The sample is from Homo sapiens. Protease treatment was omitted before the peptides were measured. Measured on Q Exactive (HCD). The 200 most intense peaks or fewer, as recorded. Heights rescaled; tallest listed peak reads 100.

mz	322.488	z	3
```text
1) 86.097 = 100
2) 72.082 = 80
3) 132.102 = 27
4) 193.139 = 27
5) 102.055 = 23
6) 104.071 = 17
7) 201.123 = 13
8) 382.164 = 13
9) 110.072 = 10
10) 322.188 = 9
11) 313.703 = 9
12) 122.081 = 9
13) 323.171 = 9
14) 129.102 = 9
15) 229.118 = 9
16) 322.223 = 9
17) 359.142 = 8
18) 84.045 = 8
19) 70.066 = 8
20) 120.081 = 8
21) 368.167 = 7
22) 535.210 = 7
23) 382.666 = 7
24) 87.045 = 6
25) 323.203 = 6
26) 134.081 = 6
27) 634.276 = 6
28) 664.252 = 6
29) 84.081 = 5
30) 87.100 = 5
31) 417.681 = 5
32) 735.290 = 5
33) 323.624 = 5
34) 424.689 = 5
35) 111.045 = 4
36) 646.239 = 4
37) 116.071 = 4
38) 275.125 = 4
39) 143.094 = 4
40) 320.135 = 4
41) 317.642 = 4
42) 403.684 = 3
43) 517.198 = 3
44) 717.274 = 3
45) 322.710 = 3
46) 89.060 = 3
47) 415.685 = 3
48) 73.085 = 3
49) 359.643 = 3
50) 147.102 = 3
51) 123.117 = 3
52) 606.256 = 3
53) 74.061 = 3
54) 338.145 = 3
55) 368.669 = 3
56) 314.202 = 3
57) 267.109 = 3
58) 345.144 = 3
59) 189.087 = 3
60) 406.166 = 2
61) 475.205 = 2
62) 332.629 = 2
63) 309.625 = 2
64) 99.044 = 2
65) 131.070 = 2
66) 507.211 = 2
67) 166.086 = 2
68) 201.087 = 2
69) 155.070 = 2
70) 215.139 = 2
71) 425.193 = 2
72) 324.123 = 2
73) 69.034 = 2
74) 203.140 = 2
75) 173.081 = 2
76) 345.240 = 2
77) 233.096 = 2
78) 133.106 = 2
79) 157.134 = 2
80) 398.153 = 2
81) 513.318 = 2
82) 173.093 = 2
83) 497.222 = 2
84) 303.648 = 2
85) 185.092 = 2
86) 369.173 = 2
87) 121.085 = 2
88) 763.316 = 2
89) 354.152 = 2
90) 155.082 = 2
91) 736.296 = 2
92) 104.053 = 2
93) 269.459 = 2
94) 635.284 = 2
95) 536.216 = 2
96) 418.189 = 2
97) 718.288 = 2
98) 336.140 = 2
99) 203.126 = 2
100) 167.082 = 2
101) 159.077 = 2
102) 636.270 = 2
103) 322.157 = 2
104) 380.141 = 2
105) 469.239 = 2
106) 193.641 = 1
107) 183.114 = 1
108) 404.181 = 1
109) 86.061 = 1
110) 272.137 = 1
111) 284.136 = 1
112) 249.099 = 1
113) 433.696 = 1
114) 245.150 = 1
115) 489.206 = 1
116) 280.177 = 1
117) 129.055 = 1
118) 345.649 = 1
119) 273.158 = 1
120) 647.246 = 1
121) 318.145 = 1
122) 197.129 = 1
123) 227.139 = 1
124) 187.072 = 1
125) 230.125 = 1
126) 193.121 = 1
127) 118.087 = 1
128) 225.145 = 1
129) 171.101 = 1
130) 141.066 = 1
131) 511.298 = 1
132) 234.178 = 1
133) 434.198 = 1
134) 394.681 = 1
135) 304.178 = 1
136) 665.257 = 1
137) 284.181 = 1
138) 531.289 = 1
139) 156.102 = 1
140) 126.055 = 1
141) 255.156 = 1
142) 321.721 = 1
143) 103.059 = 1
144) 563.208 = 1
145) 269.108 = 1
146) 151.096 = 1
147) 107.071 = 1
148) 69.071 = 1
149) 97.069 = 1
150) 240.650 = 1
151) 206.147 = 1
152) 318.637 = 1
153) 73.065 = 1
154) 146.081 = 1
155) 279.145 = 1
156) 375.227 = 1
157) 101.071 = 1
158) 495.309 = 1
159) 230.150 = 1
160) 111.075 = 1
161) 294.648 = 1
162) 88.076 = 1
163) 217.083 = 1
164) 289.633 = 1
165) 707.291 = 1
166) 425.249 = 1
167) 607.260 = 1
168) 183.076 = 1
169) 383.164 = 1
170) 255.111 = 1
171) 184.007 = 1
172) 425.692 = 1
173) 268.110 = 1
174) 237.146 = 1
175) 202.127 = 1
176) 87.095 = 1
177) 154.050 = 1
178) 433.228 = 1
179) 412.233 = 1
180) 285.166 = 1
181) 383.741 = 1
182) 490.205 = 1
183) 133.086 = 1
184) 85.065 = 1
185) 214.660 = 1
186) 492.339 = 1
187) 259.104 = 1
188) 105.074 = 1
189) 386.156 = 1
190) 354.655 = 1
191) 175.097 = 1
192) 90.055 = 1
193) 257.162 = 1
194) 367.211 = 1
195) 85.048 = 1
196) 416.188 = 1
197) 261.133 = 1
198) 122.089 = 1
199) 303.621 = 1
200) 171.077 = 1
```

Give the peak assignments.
[(132.102, "y1"), (203.140, "y2"), (469.239, "y4"), (303.648, "y5++"), (433.696, "y7++"), (229.118, "b2"), (497.222, "b4"), (634.276, "b5"), (317.642, "b5++"), (763.316, "b6"), (382.164, "b6++"), (417.681, "b7++"), (294.648, "y5-H2O++"), (424.689, "y7-H2O++"), (201.123, "a2"), (173.093, "internal EA-CO"), (183.076, "internal EA-H2O"), (201.087, "internal EA"), (249.099, "internal HE-H2O"), (267.109, "internal HE"), (269.108, "internal MH"), (275.125, "internal HH"), (320.135, "internal HEA-H2O"), (338.145, "internal HEA"), (406.166, "internal MHH"), (475.205, "internal HHEA"), (535.210, "internal EMHH"), (72.082, "imm. V"), (84.045, "imm. E-H2O"), (86.097, "imm. L/I"), (102.055, "imm. E"), (104.053, "imm. M"), (110.072, "imm. H"), (73.085, "imm. V iso1"), (85.048, "imm. E-H2O iso1"), (87.100, "imm. L/I iso1"), (103.059, "imm. E iso1"), (111.075, "imm. H iso1"), (133.106, "y1 iso1"), (202.127, "a2 iso1"), (268.110, "internal HE iso1"), (318.145, "b5++ iso1"), (382.666, "b6++ iso1"), (383.164, "b6++ iso2"), (425.193, "y7-H2O++ iso1"), (425.692, "y7-H2O++ iso2"), (434.198, "y7++ iso1"), (536.216, "internal EMHH iso1"), (635.284, "b5 iso1")]

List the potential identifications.
VEMHHEAL
Conf.: 0.99
Other possibilities: none found

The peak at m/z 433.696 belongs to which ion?
m/z 433.696 is assigned as y7++, that is, the last 7 residues (EMHHEAL), charge 2+.

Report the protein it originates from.
Elongation factor 1-alpha 1 (EEF1A1, P68104), residues 292 to 299; number of other genes with the same peptide: 2.

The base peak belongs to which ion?
Peak at m/z 86.097, assigned imm. L/I: the immonium ion of leucine or isoleucine.